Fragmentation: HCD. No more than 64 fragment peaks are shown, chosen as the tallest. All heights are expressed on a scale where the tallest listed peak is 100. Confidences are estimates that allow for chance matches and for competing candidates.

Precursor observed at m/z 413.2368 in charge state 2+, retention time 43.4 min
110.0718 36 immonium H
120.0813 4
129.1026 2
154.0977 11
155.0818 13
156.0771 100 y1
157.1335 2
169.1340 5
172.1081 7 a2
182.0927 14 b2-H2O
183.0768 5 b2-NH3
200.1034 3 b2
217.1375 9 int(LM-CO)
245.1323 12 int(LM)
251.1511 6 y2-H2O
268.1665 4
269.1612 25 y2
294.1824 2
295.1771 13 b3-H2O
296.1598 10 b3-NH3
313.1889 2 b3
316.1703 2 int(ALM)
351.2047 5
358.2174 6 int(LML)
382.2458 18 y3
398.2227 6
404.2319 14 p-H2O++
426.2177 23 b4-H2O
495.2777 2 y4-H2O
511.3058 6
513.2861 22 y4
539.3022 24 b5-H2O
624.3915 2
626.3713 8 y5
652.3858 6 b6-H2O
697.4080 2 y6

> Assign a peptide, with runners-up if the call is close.
* QALMLLH: confident, 99%